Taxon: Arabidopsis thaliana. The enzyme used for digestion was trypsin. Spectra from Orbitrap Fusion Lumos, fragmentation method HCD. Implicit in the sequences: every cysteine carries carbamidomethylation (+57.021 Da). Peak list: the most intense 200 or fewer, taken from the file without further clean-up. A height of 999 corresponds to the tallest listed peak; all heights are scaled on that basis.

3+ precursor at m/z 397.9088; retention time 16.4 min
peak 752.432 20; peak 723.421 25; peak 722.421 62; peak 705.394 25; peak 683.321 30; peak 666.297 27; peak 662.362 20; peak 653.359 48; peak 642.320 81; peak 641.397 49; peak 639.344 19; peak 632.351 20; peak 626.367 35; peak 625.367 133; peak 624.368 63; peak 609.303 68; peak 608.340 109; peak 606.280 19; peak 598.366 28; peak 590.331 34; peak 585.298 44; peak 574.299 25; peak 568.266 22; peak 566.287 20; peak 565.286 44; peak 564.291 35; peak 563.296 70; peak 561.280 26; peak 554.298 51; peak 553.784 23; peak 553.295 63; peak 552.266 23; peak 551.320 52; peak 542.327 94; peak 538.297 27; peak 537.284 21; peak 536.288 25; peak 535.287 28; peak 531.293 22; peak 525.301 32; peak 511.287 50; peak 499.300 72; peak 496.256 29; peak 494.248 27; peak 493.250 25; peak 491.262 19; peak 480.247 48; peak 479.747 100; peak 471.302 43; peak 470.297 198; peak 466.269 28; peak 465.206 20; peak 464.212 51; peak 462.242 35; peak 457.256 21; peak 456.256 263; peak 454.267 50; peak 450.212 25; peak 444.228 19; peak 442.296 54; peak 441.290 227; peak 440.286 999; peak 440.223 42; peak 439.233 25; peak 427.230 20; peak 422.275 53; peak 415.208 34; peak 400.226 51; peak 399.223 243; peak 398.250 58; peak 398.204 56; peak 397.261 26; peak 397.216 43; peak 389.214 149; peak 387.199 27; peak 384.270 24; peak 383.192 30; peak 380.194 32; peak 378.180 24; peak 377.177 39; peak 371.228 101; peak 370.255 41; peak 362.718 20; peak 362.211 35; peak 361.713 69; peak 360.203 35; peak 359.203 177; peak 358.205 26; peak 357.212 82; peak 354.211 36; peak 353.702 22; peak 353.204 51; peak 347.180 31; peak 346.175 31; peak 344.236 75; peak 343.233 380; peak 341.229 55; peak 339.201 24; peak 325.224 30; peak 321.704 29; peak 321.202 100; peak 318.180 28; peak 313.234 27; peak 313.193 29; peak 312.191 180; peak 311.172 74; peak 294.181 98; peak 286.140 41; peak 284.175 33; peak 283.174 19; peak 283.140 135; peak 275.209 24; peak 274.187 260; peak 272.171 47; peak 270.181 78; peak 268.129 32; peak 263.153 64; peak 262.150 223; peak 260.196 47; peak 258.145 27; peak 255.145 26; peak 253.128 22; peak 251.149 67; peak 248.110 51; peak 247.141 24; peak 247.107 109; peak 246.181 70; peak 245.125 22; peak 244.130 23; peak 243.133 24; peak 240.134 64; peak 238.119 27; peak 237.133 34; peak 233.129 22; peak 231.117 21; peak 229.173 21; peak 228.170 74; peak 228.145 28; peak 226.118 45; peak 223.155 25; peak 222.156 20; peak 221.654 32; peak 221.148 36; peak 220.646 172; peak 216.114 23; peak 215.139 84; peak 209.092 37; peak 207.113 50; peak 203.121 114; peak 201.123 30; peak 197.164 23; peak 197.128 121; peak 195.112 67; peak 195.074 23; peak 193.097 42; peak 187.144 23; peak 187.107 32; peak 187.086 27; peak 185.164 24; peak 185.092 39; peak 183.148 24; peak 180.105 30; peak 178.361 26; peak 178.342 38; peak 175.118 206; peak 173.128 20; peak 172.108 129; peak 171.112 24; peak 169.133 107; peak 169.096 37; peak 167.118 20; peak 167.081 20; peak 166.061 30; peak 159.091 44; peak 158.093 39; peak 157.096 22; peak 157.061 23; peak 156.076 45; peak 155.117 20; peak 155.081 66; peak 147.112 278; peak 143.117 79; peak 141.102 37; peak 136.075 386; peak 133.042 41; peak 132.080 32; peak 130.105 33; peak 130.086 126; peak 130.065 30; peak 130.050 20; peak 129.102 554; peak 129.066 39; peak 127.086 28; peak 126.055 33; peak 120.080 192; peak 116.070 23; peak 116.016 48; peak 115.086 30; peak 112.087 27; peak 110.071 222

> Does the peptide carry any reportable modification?
Modifications to report: none.

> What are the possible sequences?
1. VKELPGQPPVK (prob. 99%)

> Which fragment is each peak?
y1-H2O = 129.102, y1-NH3 = 130.086, y1 = 147.112, y4++ = 220.646, y4++ isotope = 221.148, b2 = 228.170, b2 isotope = 229.173, y2 = 246.181, int(PGQ) = 283.140, b5++ = 284.175, int(PPV) = 294.181, y3-H2O = 325.224, b3-H2O = 339.201, y3 = 343.233, y3 isotope = 344.236, b3 = 357.212, y7++ = 361.713, y7++ isotope = 362.211, int(KEL) = 371.228, int(PGQP) = 380.194, y4-H2O = 422.275, y4 = 440.286, y4 isotope = 441.290, y4 2nd isotope = 442.296, b4 = 470.297, b4 isotope = 471.302, y5-NH3 = 551.320, y6-NH3 = 608.340, b6 = 624.368, y6 = 625.367, y6 isotope = 626.367, y7-NH3 = 705.394, y7 = 722.421, y7 isotope = 723.421, b7 = 752.432

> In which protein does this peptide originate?
Serine carboxypeptidase-like 34 (SCPL34, Q0WPR4), residues 52 to 62; number of other genes with the same peptide: 3.

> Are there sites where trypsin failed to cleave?
1 found, after K2.

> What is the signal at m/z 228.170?
m/z 228.170 is assigned as b2, that is, the first 2 residues (VK), charge 1+.